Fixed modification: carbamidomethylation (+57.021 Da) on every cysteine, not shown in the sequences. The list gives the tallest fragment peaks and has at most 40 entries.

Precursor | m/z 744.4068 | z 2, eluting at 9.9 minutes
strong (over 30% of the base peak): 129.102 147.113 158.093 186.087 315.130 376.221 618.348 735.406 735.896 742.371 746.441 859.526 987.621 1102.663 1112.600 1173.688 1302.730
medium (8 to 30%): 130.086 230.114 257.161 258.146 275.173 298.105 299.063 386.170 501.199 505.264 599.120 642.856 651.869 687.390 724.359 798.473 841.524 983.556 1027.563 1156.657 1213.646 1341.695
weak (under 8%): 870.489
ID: NAEADKIKLETQK
Confidence: secure
Other contenders: -
Formula: C63H110N18O23
Calculated monoisotopic mass: 1486.7991 Da
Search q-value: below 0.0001
Species: Sordaria macrospora
Observed mass: 1486.799 Da
Order taken from the database: none
Assignments: 147.113 y1, 275.173 y2, 376.221 y3, 505.264 y4, 618.348 y5, 746.441 y6, 859.526 y7, 987.621 y8, 1102.663 y9, 1173.688 y10, 1302.730 y11, 651.869 y11++, 687.390 y12++, 186.087 b2, 315.130 b3, 386.170 b4, 501.199 b5, 742.371 b7, 983.556 b9, 1112.600 b10, 1213.646 b11, 1341.695 b12, 129.102 y1-H2O, 130.086 y1-NH3, 257.161 y2-H2O, 258.146 y2-NH3, 841.524 y7-H2O, 1156.657 y10-NH3, 642.856 y11-H2O++, 298.105 b3-NH3, 724.359 b7-H2O, 158.093 a2, 735.406 p-H2O++, 735.896 p-NH3++, 230.114 int. TQ

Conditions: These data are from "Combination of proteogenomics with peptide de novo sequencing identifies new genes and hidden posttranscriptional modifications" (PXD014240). The sample was prepared from Sordaria macrospora. Sample conditions: strain: R19027 (wild type); genotype: wild type; genome: PRJNA391581; material: mycelium; time: 7 days; medium: BMM liquid medium; method: trypsin digestion, pH 8. Protease used: trypsin.